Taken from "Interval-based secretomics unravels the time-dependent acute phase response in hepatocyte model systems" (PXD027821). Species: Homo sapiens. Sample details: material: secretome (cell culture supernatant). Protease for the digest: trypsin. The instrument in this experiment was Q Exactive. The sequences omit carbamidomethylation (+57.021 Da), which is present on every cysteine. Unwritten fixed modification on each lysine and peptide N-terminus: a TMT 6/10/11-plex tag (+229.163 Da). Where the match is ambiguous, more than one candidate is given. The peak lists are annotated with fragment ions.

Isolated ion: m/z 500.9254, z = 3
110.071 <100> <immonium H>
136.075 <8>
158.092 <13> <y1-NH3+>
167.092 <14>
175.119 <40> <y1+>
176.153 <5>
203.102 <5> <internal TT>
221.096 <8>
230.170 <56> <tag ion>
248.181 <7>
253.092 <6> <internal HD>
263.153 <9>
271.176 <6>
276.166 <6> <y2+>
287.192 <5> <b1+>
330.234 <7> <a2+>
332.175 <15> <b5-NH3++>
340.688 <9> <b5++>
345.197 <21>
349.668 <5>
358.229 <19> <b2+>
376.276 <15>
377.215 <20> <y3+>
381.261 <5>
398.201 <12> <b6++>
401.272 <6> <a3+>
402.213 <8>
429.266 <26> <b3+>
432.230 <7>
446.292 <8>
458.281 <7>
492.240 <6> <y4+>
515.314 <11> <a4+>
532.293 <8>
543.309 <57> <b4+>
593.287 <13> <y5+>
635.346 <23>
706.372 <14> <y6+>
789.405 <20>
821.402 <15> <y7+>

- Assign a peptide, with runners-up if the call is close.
  GAANHDLTDTTR
Certainty: near certain